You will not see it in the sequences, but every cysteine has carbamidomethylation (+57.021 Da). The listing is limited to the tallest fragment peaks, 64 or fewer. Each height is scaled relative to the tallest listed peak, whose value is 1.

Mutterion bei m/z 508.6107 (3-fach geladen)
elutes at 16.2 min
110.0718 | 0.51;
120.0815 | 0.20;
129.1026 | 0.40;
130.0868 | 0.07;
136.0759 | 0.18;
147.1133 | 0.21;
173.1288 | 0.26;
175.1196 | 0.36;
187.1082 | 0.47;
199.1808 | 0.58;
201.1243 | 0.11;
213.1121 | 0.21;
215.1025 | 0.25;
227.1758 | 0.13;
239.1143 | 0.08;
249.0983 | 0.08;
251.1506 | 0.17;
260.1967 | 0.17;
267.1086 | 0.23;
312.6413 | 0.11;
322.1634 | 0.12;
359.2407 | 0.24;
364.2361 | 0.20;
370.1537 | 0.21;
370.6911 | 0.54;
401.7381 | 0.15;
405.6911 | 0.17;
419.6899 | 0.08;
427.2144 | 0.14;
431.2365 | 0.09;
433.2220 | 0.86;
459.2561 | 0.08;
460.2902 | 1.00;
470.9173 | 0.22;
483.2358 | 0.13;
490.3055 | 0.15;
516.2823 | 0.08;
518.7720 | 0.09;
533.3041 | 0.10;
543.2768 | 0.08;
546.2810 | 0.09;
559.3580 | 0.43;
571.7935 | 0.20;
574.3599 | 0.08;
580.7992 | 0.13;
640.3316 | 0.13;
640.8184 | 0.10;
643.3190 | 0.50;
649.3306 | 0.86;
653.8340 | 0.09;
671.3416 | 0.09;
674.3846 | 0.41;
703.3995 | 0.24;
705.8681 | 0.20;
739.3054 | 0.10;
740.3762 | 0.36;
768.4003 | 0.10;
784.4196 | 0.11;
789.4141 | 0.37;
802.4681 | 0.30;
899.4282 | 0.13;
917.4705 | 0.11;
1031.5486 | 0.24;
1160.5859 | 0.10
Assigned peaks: y4 460.2902; y11+++ 433.2220; y11++ 649.3306; a2 199.1808; Imm-H 110.0718; internal DV-CO 187.1082; y5 559.3580; y6 674.3846; y7 789.4141; y1 175.1196; internal VT-CO 173.1288; internal DV 215.1025; y3 359.2407; y9 1031.5486; internal HE 267.1086; y12+++ 470.9173; y12++ 705.8681; b3 364.2361; y10-H2O++ 571.7935; internal LH 251.1506; b2 227.1758; b8++ 483.2358; y11-H2O++ 640.3316; y10++ 580.7992; internal VT 201.1243; y10 1160.5859; y11-NH3++ 640.8184; internal HE-H2O 249.0983; y8++ 459.2561; internal HE-CO 239.1143; y9++ 516.2823
Potential peptides:
1. ILHENKDDVTALR (0.99)
Modifications: none
Calculated mass: 1522.8104 Da
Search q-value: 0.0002
Taxon: Danio rerio
Precursor neutral mass: 1522.810 Da
Residues whose order the peaks leave open: A11-L12

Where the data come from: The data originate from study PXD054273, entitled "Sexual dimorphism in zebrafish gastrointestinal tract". Sample species: Danio rerio. The sample: material: gastrointestinal tract. Digest: trypsin. MS2 spectra: HCD, acquired on Q Exactive HF.